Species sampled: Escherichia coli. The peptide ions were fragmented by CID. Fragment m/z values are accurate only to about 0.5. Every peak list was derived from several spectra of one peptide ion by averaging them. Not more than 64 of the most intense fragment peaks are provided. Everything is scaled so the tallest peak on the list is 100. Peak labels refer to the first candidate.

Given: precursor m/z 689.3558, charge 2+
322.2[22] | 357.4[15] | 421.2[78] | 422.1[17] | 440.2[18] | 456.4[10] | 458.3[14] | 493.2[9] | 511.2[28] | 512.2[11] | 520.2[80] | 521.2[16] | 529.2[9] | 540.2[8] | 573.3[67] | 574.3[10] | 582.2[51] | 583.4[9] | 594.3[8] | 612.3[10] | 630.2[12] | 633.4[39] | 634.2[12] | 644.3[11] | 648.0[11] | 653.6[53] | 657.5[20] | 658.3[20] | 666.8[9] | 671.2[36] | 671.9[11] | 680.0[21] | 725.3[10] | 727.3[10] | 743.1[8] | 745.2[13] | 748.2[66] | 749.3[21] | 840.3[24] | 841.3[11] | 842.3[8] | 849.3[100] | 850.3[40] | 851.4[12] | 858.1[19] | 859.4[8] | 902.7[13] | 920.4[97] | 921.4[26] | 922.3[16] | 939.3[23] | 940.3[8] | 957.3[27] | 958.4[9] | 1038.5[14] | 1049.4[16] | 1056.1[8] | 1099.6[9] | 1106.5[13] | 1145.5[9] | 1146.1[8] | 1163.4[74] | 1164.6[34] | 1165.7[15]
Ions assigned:
322.2,y2
421.2,y3
520.2,y4
633.4,y5
748.2,y6
849.3,y7
920.4,y8
1049.4,y9
1106.5,y10
1163.4,y11
582.2,y11++
458.3,b5
529.2,b6
630.2,b7
745.2,b8
957.3,b10
1145.5,y11-H2O
440.2,b5-H2O
511.2,b6-H2O
612.3,b7-H2O
727.3,b8-H2O
840.3,b9-H2O
939.3,b10-H2O
1038.5,b11-H2O
422.1,y3 iso1
512.2,b6-H2O iso1
521.2,y4 iso1
749.3,y6 iso1
841.3,b9-H2O iso1
850.3,y7 iso1
921.4,y8 iso1
940.3,b10-H2O iso1
958.4,b10 iso1
1164.6,y11 iso1
Interpretation: TLGGEATDIVVM(ox)R
Confidence: near certain, 99%
Modifications: oxidation on M12
Order not shown by the fragments: T1-L2, M12-R13